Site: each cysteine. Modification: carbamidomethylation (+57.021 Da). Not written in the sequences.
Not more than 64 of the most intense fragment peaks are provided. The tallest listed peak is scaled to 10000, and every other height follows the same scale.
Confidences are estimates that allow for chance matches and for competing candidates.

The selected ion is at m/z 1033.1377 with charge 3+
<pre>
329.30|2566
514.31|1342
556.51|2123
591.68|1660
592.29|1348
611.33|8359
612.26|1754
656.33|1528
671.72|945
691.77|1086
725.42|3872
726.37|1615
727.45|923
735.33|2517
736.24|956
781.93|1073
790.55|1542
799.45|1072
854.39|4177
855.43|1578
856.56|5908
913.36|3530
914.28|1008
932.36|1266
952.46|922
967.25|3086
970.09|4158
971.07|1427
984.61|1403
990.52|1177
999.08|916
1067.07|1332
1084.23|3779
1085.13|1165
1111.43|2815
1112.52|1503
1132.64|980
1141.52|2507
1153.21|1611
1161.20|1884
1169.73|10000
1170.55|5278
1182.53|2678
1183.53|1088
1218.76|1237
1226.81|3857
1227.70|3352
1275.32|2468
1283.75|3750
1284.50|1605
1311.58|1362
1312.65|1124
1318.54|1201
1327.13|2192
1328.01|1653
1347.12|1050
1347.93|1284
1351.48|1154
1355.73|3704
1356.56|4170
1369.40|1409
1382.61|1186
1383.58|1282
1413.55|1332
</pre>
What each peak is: y3 = 329.30; y5 = 514.31; y6 = 611.33; y7 = 725.42; y8 = 854.39; y9 = 967.25; y11 = 1111.43; y11^2+ = 556.51; y12 = 1182.53; y13 = 1311.58; y13^2+ = 656.33; y14 = 1382.61; y14^2+ = 691.77; y15^2+ = 735.33; y16^2+ = 799.45; y17^2+ = 856.56; y19^2+ = 970.09; y21^2+ = 1084.23; y23^2+ = 1169.73; y24^2+ = 1226.81; y25^2+ = 1283.75; y26^2+ = 1327.13; y27^2+ = 1355.73; y28^2+ = 1413.55; y30^3+ = 990.52; b15-NH3 = 1369.40; y18^2+ or b11-H2O = 913.36; y22^2+ or b13-H2O = 1141.52; y6 13C = 612.26; y7 13C = 726.37; y8 13C = 855.43; y11 13C = 1112.52; y12 13C = 1183.53; y13 13C = 1312.65; y14 13C = 1383.58
Proposed peptides: {"AGGSN(+0.98)GSNNGNNNNLNQSAEAGSIENPGKPGR": "75%", "AGGSNGSNN(+0.98)GNNNNLNQSAEAGSIENPGKPGR": "5%"}
The doubt is over which residue is modified.
Measured neutral mass: 3096.391 Da

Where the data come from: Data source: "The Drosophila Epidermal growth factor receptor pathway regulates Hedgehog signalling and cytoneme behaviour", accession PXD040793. The sample analysed here came from Drosophila melanogaster. The sample: material: whole larvae; genotype: act-Gal4, Gal80ts > UAS-Ihog-RFP; treatment: RFP-Trap pull-down of Ihog-RFP; time: 18 h transgene expression; extract: RFP-Trap immunoprecipitate. The digest was prepared with trypsin. Spectra from LTQ Orbitrap Velos, fragmentation method CID. Fragment m/z values are accurate only to about 0.5.